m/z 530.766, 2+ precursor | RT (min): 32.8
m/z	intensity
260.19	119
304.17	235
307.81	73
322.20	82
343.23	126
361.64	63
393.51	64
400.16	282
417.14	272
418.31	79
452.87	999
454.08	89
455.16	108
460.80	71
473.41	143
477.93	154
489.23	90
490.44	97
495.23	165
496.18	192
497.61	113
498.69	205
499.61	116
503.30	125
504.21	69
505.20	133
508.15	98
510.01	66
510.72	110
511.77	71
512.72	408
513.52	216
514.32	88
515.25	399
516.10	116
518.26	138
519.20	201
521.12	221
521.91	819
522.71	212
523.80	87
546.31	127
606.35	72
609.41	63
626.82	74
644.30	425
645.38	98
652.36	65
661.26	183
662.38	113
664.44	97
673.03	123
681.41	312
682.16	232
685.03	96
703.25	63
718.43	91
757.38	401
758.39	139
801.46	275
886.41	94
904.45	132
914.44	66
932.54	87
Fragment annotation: 343.23: y3 +PAR; 400.16: y4 +G; 515.25: y5 +D; 644.30: y6 +E; 757.38: y7 +L; 904.45: y8 +M[Oxidation]; 452.87: y8++; 304.17: b3 +GVM[Oxidation]; 417.14: b4 +L; 546.31: b5 +E; 661.26: b6 +D; 718.43: b7 +G; 886.41: b9 +PA; 518.26: a5; 521.91: precursor-H2O++; 418.31: b4 13C; 516.10: y5 13C; 645.38: y6 13C; 758.39: y7 13C
Suggested sequence: GVM[Oxidation]LEDGPAR
Match confidence: very strong, 99%
Mods: oxidation on M3; Molecular formula: C43H73N13O16S; Bond coverage: 7 of 9; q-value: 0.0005

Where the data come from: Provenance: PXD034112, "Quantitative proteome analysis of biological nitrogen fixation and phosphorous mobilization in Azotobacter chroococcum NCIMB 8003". Proteolytic enzyme: trypsin. Measured on Orbitrap Fusion (CID). The fragment scans are low resolution (about ±0.5 m/z).